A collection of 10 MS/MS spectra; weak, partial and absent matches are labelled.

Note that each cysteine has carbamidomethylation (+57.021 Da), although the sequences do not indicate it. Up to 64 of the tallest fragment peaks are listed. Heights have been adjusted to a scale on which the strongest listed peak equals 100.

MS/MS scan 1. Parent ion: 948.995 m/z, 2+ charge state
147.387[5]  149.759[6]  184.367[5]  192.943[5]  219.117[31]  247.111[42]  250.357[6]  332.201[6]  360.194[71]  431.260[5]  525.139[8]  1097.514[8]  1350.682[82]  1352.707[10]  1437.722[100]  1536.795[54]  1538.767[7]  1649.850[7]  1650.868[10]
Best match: M[Oxidation]VLVSPTSDEYELLRK selected as M+1 90%
Fragment assignments:
147.387[5][?]  149.759[6][?]  184.367[5][?]  192.943[5][?]  219.117[31][a2]  247.111[42][b2]  250.357[6][?]  332.201[6][a3]  360.194[71][b3]  431.260[5][?]  525.139[8][?]  1097.514[8][?]  1350.682[82][y11]  1352.707[10][?]  1437.722[100][y12]  1536.795[54][y13]  1538.767[7][?]  1649.850[7][y14]  1650.868[10][?]

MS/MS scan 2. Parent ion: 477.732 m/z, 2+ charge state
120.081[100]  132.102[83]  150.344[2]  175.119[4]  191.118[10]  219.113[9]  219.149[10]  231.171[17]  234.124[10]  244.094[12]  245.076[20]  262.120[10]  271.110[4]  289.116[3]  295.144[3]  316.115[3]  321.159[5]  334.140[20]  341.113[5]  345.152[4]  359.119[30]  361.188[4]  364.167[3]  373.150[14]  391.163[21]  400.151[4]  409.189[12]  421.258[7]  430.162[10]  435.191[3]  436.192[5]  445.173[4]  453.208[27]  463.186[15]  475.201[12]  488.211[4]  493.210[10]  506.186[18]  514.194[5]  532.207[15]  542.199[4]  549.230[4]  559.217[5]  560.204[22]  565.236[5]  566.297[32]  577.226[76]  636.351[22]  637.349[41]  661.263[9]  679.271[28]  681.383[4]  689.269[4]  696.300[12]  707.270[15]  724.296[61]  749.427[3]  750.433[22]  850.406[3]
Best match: FADENFVL 99%
Fragment assignments:
120.081[100][immonium F]  132.102[83][y1]  150.344[2][?]  175.119[4][?]  191.118[10][a2]  219.113[9][b2]  219.149[10][?]  231.171[17][y2]  234.124[10][int(NF-CO)]  244.094[12][int(EN)]  245.076[20][int(DE)]  262.120[10][int(NF)]  271.110[4][?]  289.116[3][?]  295.144[3][?]  316.115[3][int(ADE)]  321.159[5][?]  334.140[20][b3]  341.113[5][?]  345.152[4][?]  359.119[30][int(DEN)]  361.188[4][int(NFV)]  364.167[3][?]  373.150[14][int(ENF-H2O)]  391.163[21][int(ENF)]  400.151[4][?]  409.189[12][?]  421.258[7][?]  430.162[10][?]  435.191[3][a4]  436.192[5][?]  445.173[4][b4-H2O]  453.208[27][?]  463.186[15][b4]  475.201[12][?]  488.211[4][?]  493.210[10][?]  506.186[18][int(DENF)]  514.194[5][?]  532.207[15][?]  542.199[4][?]  549.230[4][a5]  559.217[5][b5-H2O]  560.204[22][b5-NH3]  565.236[5][?]  566.297[32][?]  577.226[76][b5]  636.351[22][?]  637.349[41][?]  661.263[9][?]  679.271[28][?]  681.383[4][?]  689.269[4][?]  696.300[12][a6]  707.270[15][b6-NH3]  724.296[61][b6]  749.427[3][?]  750.433[22][?]  850.406[3][?]

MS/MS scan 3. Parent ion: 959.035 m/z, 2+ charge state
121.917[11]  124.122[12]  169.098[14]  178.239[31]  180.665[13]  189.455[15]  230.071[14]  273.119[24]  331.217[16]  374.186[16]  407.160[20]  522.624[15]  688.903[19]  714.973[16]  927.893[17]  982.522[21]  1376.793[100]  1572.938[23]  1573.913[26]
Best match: SGQAPVPALLALDTNALHK selected as M+1 60% or other 40%
Fragment assignments:
121.917[11][?]  124.122[12][?]  169.098[14][int(AP)]  178.239[31][?]  180.665[13][?]  189.455[15][?]  230.071[14][?]  273.119[24][b3]  331.217[16][?]  374.186[16][?]  407.160[20][?]  522.624[15][?]  688.903[19][y13²⁺]  714.973[16][?]  927.893[17][?]  982.522[21][y9]  1376.793[100][y13]  1572.938[23][y15]  1573.913[26][?]

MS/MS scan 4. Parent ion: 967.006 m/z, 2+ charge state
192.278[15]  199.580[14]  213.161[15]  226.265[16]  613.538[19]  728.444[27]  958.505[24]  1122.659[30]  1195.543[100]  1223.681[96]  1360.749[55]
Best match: LVMNN[Deamidated]HTGTHVLNNVLR 60% or LVMN[Deamidated]NHTGTHVLNNVLR 30%
Fragment assignments (top candidate):
192.278[15][?]  199.580[14][?]  213.161[15][b2]  226.265[16][?]  613.538[19][?]  728.444[27][y6]  958.505[24][precursor-NH3²⁺]  1122.659[30][?]  1195.543[100][?]  1223.681[96][y11]  1360.749[55][y12]

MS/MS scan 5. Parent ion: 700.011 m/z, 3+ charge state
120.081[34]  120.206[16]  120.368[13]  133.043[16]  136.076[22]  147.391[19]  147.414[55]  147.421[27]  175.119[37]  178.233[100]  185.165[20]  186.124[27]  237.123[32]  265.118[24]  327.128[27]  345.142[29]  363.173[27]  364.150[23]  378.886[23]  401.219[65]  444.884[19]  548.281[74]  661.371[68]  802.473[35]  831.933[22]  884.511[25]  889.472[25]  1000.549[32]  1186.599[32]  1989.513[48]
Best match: DTQVYGATGSDLDLLFPER selected as M+1 90%
Fragment assignments:
120.081[34][immonium F]  120.206[16][?]  120.368[13][?]  133.043[16][?]  136.076[22][immonium Y]  147.391[19][?]  147.414[55][?]  147.421[27][?]  175.119[37][y1]  178.233[100][?]  185.165[20][?]  186.124[27][?]  237.123[32][?]  265.118[24][?]  327.128[27][b3-H2O]  345.142[29][b3]  363.173[27][?]  364.150[23][?]  378.886[23][?]  401.219[65][y3]  444.884[19][?]  548.281[74][y4]  661.371[68][y5]  802.473[35][?]  831.933[22][?]  884.511[25][?]  889.472[25][y7]  1000.549[32][?]  1186.599[32][y10-H2O]  1989.513[48][?]

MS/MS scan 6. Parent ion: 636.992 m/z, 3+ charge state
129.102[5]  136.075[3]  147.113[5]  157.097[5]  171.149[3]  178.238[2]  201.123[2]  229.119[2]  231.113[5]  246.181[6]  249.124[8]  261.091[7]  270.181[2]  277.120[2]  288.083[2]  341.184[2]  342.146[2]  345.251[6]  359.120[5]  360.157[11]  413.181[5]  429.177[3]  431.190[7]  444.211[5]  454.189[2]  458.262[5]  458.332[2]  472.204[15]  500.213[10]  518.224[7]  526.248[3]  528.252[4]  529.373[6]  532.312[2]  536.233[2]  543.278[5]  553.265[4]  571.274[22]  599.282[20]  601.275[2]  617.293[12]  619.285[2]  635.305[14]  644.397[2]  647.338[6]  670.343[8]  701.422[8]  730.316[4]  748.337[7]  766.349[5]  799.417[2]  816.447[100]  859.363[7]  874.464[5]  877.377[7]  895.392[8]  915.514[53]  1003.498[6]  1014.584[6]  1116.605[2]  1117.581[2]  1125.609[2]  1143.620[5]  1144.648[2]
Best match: EFTASVMEVVN[Deamidated]GDALVVK 99%
Fragment assignments:
129.102[5][y1-H2O]  136.075[3][?]  147.113[5][y1]  157.097[5][?]  171.149[3][?]  178.238[2][?]  201.123[2][int(EV-CO)]  229.119[2][int(EV)]  231.113[5][?]  246.181[6][y2]  249.124[8][a2]  261.091[7][int(ME)]  270.181[2][?]  277.120[2][b2]  288.083[2][int(N[Deamidated]GD)]  341.184[2][?]  342.146[2][?]  345.251[6][y3]  359.120[5][int(N[Deamidated]GDA)]  360.157[11][b3-H2O]  413.181[5][?]  429.177[3][?]  431.190[7][b4-H2O]  444.211[5][?]  454.189[2][?]  458.262[5][y9²⁺]  458.332[2][y4]  472.204[15][?]  500.213[10][?]  518.224[7][b5-H2O]  526.248[3][?]  528.252[4][?]  529.373[6][y5]  532.312[2][?]  536.233[2][b5]  543.278[5][?]  553.265[4][?]  571.274[22][?]  599.282[20][?]  601.275[2][?]  617.293[12][b6-H2O]  619.285[2][?]  635.305[14][b6]  644.397[2][y6]  647.338[6][?]  670.343[8][?]  701.422[8][y7]  730.316[4][?]  748.337[7][b7-H2O]  766.349[5][b7]  799.417[2][y8-NH3]  816.447[100][y8]  859.363[7][?]  874.464[5][?]  877.377[7][b8-H2O]  895.392[8][b8]  915.514[53][y9]  1003.498[6][?]  1014.584[6][y10]  1116.605[2][?]  1117.581[2][?]  1125.609[2][y11-H2O]  1143.620[5][y11]  1144.648[2][?]

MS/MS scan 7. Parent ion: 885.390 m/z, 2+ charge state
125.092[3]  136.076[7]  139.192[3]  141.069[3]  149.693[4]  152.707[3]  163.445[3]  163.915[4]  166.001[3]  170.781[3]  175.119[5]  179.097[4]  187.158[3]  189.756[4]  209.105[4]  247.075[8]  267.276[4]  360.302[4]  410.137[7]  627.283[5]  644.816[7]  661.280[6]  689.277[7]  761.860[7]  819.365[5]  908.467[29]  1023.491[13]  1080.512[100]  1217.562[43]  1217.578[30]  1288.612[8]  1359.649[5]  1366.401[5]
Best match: MDYAAHGDFNSSQLGR selected as M+1 99%
Fragment assignments:
125.092[3][?]  136.076[7][immonium Y]  139.192[3][?]  141.069[3][?]  149.693[4][?]  152.707[3][?]  163.445[3][?]  163.915[4][?]  166.001[3][?]  170.781[3][?]  175.119[5][y1]  179.097[4][?]  187.158[3][?]  189.756[4][?]  209.105[4][int(AH)]  247.075[8][b2]  267.276[4][?]  360.302[4][?]  410.137[7][b3]  627.283[5][?]  644.816[7][y12²⁺]  661.280[6][a6]  689.277[7][b6]  761.860[7][y14²⁺]  819.365[5][y15²⁺]  908.467[29][y8]  1023.491[13][y9]  1080.512[100][y10]  1217.562[43][y11]  1217.578[30][?]  1288.612[8][y12]  1359.649[5][y13]  1366.401[5][?]

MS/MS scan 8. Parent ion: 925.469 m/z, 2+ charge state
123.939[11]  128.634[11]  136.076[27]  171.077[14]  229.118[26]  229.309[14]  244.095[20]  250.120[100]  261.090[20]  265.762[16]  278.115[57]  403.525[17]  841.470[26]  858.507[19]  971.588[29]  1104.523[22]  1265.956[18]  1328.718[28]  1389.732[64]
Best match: NYNEDELLQELEVLK selected as M+1 90%
Fragment assignments:
123.939[11][?]  128.634[11][?]  136.076[27][immonium Y]  171.077[14][?]  229.118[26][int(EV)]  229.309[14][?]  244.095[20][int(NE)]  250.120[100][a2]  261.090[20][b2-NH3]  265.762[16][?]  278.115[57][b2]  403.525[17][?]  841.470[26][y7-NH3]  858.507[19][y7]  971.588[29][y8]  1104.523[22][?]  1265.956[18][?]  1328.718[28][y11]  1389.732[64][?]

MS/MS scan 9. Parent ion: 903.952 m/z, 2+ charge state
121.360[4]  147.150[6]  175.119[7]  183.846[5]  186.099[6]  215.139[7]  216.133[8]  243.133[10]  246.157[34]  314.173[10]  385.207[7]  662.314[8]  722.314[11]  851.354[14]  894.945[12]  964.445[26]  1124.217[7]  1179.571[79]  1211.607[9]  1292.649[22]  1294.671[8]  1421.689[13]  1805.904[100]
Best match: ELAAEISKLETEMDAR selected as M+1 99%
Fragment assignments:
121.360[4][?]  147.150[6][?]  175.119[7][y1]  183.846[5][?]  186.099[6][?]  215.139[7][a2]  216.133[8][int(SK)]  243.133[10][b2]  246.157[34][y2]  314.173[10][b3]  385.207[7][b4]  662.314[8][?]  722.314[11][y6]  851.354[14][y7]  894.945[12][precursor-NH3²⁺]  964.445[26][y8]  1124.217[7][?]  1179.571[79][y10]  1211.607[9][?]  1292.649[22][y11]  1294.671[8][?]  1421.689[13][y12]  1805.904[100][precursor]

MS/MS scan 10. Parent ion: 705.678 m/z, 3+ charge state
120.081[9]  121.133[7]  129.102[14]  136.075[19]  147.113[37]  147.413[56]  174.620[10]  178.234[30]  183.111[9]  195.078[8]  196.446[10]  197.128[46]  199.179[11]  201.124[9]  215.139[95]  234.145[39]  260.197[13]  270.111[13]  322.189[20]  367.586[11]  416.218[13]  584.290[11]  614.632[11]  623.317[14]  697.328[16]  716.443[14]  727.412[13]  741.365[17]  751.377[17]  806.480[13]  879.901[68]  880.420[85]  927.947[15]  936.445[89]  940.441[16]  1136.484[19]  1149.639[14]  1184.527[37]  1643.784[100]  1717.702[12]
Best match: EILDYAMREELQGQGFSK selected as M+1 90%
Fragment assignments:
120.081[9][immonium F]  121.133[7][?]  129.102[14][y1-H2O]  136.075[19][immonium Y]  147.113[37][y1]  147.413[56][?]  174.620[10][?]  178.234[30][?]  183.111[9][?]  195.078[8][?]  196.446[10][?]  197.128[46][?]  199.179[11][?]  201.124[9][?]  215.139[95][a2]  234.145[39][y2]  260.197[13][?]  270.111[13][?]  322.189[20][?]  367.586[11][?]  416.218[13][?]  584.290[11][?]  614.632[11][?]  623.317[14][y6]  697.328[16][?]  716.443[14][?]  727.412[13][?]  741.365[17][?]  751.377[17][y7]  806.480[13][?]  879.901[68][y15²⁺]  880.420[85][?]  927.947[15][y16-NH3²⁺]  936.445[89][y16²⁺]  940.441[16][?]  1136.484[19][?]  1149.639[14][?]  1184.527[37][?]  1643.784[100][y14]  1717.702[12][?]

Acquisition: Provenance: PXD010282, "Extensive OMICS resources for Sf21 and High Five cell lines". The study covers Spodoptera frugiperda and Trichoplusia ni. Digestion was done with trypsin. Multiply charged fragments may be listed at their singly charged m/z, since the data were charge-deconvoluted.